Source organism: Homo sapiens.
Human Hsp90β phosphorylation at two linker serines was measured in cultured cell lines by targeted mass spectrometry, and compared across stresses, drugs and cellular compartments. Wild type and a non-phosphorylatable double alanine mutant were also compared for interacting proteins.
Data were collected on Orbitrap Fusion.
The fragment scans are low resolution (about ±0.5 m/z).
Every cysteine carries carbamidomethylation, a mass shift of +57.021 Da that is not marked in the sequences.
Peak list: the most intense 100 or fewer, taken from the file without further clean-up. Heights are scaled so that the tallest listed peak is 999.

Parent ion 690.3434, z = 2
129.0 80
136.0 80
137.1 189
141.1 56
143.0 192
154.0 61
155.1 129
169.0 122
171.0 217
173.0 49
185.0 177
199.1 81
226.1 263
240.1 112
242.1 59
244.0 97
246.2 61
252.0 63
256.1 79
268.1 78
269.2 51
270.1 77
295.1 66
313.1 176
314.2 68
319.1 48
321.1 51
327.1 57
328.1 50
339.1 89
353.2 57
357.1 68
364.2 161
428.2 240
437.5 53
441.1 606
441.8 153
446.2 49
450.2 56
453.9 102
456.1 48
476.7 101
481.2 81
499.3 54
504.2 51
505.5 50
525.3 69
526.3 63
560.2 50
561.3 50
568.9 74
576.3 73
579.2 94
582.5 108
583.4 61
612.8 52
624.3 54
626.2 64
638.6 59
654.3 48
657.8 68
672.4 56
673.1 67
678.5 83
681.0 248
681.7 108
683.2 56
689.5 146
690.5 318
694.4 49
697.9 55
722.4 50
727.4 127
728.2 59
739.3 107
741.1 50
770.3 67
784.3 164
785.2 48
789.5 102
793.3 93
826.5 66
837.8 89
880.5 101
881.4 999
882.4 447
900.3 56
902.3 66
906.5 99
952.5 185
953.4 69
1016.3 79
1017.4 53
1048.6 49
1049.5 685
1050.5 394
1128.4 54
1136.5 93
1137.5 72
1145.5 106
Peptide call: AATSPAPGPSDATAR(+10.01) (confidence 99%)
Monoisotopic mass: 1378.6716 Da
Share of listed intensity explained: 49%
Species: Homo sapiens
Observed mass: 1378.672 Da
Order not shown by the fragments: P9-A12
Identified fragments: 143.0: b(2), 185.0: y(1), 226.1: b(3)-H2O, 244.0: b(3), 256.1: y(2), 313.1: b(4)-H2O, 339.1: y(3)-H2O, 357.1: y(3), 364.2: y(7)^2, 428.2: y(4) or b(5), 441.1: y(9)^2, 476.7: y(10)^2, 481.2: b(6)-H2O, 499.3: b(6), 727.4: y(7), 728.2: y(7) M+1, 784.3: y(8), 785.2: y(8) M+1, 881.4: y(9), 882.4: y(9) M+1, 952.5: y(10), 953.4: y(10) M+1, 1049.5: y(11), 1050.5: y(11) M+1, 1136.5: y(12), 1137.5: y(12) M+1